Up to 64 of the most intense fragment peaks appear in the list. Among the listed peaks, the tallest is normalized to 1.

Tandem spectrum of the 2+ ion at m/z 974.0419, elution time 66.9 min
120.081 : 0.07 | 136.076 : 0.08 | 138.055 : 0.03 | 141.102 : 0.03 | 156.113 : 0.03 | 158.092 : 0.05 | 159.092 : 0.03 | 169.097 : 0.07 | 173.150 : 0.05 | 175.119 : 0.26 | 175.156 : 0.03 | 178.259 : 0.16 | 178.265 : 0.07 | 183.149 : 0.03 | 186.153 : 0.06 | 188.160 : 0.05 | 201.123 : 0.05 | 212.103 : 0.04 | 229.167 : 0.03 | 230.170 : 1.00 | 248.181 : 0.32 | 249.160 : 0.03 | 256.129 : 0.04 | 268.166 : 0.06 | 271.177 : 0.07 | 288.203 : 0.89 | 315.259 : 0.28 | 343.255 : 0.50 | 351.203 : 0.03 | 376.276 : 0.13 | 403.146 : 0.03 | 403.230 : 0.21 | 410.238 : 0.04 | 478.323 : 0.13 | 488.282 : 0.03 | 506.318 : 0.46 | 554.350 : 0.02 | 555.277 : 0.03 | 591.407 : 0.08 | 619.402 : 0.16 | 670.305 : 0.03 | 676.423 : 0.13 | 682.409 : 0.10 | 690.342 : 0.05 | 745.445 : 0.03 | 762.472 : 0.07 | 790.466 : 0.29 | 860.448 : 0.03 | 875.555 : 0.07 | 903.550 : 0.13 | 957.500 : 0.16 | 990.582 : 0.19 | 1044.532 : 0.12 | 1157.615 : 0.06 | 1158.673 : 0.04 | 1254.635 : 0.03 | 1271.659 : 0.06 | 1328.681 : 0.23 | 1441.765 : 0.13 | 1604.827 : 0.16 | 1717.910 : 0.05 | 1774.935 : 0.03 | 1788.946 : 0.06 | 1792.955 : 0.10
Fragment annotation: {"y1 +R": 175.119, "y2 +L": 288.203, "y3 +D": 403.230, "y6 +TAD": 690.342, "y8 +AV": 860.448, "y9 +P": 957.500, "y10 +S": 1044.532, "y11 +L": 1157.615, "y12 +N": 1271.659, "y13 +G": 1328.681, "y14 +I": 1441.765, "y15 +Y": 1604.827, "b1 +[+229.1629]-L": 343.255, "b2 +Y": 506.318, "b3 +I": 619.402, "b4 +G": 676.423, "b5 +N": 790.466, "b6 +L": 903.550, "b7 +S": 990.582, "b9 +PA": 1158.673, "y1-NH3": 158.092, "y2-NH3": 271.177, "y12-NH3": 1254.635, "a1": 315.259, "a2": 478.323, "a3": 591.407, "a5": 762.472, "a6": 875.555, "internal PA-CO": 141.102, "internal PA": 169.097, "internal LS": 201.123, "internal SPA": 256.129, "internal PAV": 268.166, "internal TADD": 403.146, "internal PAVTAD": 555.277, "Imm-Y": 136.076, "intact tag": 230.170}
Peptide matches: {"[+229.1629]-LYIGNLSPAVTADDLR": "confident"}
Share of listed intensity explained: 79%
Bonds covered: 13 of 15
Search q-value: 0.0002
Source protein: Insulin-like growth factor 2 mRNA-binding protein 2 (Igf2bp2, A0A9J7FV91)
Taxon: Cricetulus griseus
Measured neutral mass: 1946.069 Da
Order not fixed by the main ion series: T11-D13

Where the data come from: The biological source of the sample is Cricetulus griseus. Recorded for this sample: tmt channels: CHO-K1-IgG cells, CHL-YN-IgG cells, lung tissue (triplicates); fraction: 12. The peptides come from proteins digested with trypsin. Tandem mass spectra were obtained on Orbitrap Fusion Lumos by means of HCD fragmentation.